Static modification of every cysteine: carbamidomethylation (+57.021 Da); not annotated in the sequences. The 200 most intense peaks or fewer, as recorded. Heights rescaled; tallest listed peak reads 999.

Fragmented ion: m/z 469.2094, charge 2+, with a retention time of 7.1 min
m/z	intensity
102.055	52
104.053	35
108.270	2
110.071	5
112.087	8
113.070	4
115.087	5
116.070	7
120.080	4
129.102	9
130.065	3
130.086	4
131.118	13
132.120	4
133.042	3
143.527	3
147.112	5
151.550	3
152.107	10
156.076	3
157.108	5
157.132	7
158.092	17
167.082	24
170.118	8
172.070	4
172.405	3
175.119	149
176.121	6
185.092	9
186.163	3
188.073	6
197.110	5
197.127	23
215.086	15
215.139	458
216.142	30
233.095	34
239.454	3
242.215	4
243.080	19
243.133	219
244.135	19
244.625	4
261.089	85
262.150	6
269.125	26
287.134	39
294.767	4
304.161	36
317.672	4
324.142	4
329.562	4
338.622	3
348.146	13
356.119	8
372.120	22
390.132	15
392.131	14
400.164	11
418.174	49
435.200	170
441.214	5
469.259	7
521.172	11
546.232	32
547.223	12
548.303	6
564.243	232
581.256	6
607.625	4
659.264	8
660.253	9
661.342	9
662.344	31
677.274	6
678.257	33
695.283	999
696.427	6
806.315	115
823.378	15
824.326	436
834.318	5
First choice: LEMEMER
Probability correct: 99%
Calculated mass: 936.4045 Da | Share of listed intensity explained: 90% | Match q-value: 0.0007 | Measured neutral mass: 936.404 Da | Residues whose order the peaks leave open: none
Fragment annotation: 175.119 = y1 | 304.161 = y2 | 435.200 = y3 | 564.243 = y4 | 695.283 = y5 | 348.146 = y5(2+) | 824.326 = y6 | 243.133 = b2 | 157.108 = y1-H2O | 158.092 = y1-NH3 | 287.134 = y2-NH3 | 418.174 = y3-NH3 | 546.232 = y4-H2O | 547.223 = y4-NH3 | 677.274 = y5-H2O | 678.257 = y5-NH3 | 806.315 = y6-H2O | 215.139 = a2 | 233.095 = int EM-CO | 243.080 = int EM-H2O | 261.089 = int EM | 372.120 = int EME-H2O | 390.132 = int EME | 392.131 = int MEM | 521.172 = int EMEM | 102.055 = imm E | 104.053 = imm M | 112.087 = imm R-NH3 | 176.121 = y1 iso1 | 216.142 = a2 iso1 | 244.135 = b2 iso1

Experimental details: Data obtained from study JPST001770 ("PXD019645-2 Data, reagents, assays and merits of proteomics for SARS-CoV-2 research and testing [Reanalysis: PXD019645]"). Protease: trypsin. Instrument of acquisition: Orbitrap Fusion Lumos.